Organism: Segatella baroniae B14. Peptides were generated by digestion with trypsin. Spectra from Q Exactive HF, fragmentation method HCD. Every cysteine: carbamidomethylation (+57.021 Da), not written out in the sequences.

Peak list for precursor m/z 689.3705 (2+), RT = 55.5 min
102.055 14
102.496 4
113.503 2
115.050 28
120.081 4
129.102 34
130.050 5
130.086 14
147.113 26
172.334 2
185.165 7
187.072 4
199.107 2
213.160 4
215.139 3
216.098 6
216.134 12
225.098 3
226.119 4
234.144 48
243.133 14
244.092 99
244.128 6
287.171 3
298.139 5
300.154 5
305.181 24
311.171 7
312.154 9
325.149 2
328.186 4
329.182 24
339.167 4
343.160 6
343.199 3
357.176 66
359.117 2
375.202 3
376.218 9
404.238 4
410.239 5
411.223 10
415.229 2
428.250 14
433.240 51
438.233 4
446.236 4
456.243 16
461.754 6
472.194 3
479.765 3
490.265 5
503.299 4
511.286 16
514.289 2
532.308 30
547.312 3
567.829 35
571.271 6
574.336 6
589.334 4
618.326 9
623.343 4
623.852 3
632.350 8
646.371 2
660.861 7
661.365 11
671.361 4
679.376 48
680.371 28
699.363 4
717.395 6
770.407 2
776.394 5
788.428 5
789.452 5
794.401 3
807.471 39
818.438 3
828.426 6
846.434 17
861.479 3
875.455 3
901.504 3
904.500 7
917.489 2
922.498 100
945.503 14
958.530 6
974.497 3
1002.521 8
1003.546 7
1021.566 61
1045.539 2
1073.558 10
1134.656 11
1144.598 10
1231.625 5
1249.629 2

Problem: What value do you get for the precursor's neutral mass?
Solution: Computed: 1376.726 Da. Method: (m/z − 1.00728) × 2.

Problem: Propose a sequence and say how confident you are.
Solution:
1. GGELVDKFVGAASK: firm, 99%

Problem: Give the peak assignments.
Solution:
102.06 → imm E
115.05 → b(2)
120.08 → imm F
129.10 → y(1)-H2O
130.09 → y(1)-NH3
147.11 → y(1)
185.17 → LV-CO internal
187.07 → GE internal
213.16 → LV internal
215.14 → EL-CO internal
216.10 → a(3)
216.13 → y(2)-H2O
234.14 → y(2)
243.13 → EL internal
244.09 → b(3)
244.13 → DK internal
287.17 → y(3)-H2O
300.15 → GEL internal
305.18 → y(3)
328.19 → LVD internal
329.18 → a(4)
339.17 → b(4)-H2O
343.20 → VDK internal
357.18 → b(4)
375.20 → FVGA internal
376.22 → y(4)
404.24 → y(8)²⁺
415.23 → y(5)-H2O
428.25 → a(5)
433.24 → y(5)
438.23 → b(5)-H2O
456.24 → b(5)
461.75 → y(9)²⁺
490.27 → VDKF internal
511.29 → y(10)²⁺
532.31 → y(6)
567.83 → y(11)²⁺
571.27 → b(6)
623.34 → y(12)-H2O²⁺
632.35 → y(12)²⁺
660.86 → y(13)²⁺
661.37 → y(7)-H2O
679.38 → y(7)
680.37 → parent-H2O²⁺
699.36 → b(7)
807.47 → y(8)
818.44 → a(8)
828.43 → b(8)-H2O
846.43 → b(8)
922.50 → y(9)
945.50 → b(9)
1002.52 → b(10)
1003.55 → y(10)-H2O
1021.57 → y(10)
1073.56 → b(11)
1134.66 → y(11)
1144.60 → b(12)
1231.63 → b(13)

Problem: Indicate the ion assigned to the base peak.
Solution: Ion: y(9). m/z: 922.498. Corresponds to the last 9 residues (DKFVGAASK), charge 1+.

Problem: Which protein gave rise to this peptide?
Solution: Thioredoxin (trx, D8DVT8), residues 80 to 93.

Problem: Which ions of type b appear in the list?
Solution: b2, b3, b4, b5, b6, b7, b8, b9, b10, b11, b12 and b13.

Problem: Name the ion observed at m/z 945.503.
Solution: What appears at m/z 945.503 is b(9), namely the first 9 residues (GGELVDKFV), charge 1+.